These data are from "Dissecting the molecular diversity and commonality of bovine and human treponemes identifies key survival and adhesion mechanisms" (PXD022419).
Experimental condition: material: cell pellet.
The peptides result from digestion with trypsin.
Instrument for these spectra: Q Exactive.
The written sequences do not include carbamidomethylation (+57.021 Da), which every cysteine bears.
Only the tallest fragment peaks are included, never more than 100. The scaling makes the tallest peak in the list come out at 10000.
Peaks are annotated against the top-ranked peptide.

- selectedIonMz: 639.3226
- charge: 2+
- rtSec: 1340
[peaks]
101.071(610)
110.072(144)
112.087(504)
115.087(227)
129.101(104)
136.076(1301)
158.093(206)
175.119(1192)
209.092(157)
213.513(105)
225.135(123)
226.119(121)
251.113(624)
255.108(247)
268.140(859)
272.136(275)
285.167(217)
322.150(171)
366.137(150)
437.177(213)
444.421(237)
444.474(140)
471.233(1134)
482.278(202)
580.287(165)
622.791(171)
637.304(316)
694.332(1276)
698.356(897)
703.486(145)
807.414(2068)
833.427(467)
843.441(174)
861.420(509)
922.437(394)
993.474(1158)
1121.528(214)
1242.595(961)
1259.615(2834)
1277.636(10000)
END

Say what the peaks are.
y1 +R 175.12
y4 +YQN 580.29
y5 +G 637.30
y6 +G 694.33
y7 +L 807.41
y8 +D 922.44
y9 +A 993.47
b2 +QR 285.17
b4 +AD 471.23
b7 +LGG 698.36
b8 +Y 861.42
y1-17 158.09
y2-17 272.14
b2-17 268.14
a1 101.07
a8 833.43
prec 1277.64
imm. R-17 112.09
imm. Y 136.08

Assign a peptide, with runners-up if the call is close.
QRADLGGYQNR
Conf.: 0.99

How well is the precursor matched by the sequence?
The computed m/z is 639.3209; the error is therefore +2.7 ppm.

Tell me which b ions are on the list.
b2, b4, b7 and b8.

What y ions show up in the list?
y1, y4, y5, y6, y7, y8 and y9.

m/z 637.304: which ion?
You are looking at y5 at m/z 637.304, which corresponds to the last 5 residues (GYQNR), charge 1+.